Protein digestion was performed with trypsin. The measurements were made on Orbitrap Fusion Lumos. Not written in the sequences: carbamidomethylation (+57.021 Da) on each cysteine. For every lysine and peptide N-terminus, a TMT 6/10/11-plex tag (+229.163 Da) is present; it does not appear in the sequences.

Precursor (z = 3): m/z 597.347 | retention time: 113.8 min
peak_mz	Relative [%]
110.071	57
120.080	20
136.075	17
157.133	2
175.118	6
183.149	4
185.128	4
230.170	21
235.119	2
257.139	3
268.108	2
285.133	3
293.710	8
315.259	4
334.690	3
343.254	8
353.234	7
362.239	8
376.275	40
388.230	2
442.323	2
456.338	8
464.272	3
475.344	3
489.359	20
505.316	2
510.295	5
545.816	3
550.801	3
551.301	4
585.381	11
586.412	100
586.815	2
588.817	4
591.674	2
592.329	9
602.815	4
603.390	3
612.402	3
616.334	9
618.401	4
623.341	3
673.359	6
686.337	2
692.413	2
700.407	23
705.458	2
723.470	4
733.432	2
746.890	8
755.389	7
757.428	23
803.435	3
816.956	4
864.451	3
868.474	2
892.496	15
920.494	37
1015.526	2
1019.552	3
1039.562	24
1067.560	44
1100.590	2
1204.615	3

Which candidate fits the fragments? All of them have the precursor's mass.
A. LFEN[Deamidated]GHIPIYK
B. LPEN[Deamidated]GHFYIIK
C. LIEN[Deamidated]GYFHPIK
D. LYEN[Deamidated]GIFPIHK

Chosen: C (LIEN[Deamidated]GYFHPIK). Ion matches (b and y): 2 for A, 3 for B, 16 for C and 6 for D.

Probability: 0.99
Fragment annotation: {"y3+": 586.412, "imm(H)": 110.071, "b7+": 1067.560, "y1+": 376.275, "b6+": 920.494, "a7+": 1039.562, "b5+": 757.428, "b4+": 700.407, "tag ion": 230.170, "y2+": 489.359, "imm(F)": 120.080, "imm(Y)": 136.075, "a6+": 892.496, "b3+": 585.381, "y3++": 293.710, "b1+": 343.254, "b2+": 456.338, "y4++": 362.239, "a1+": 315.259, "b8++": 602.815, "y4+": 723.470, "b8+": 1204.615, "int. FH-CO": 257.139, "y7++": 545.816, "int. FH": 285.133, "y4-H2O+": 705.458, "int. HP": 235.119, "p-NH3+++": 591.674}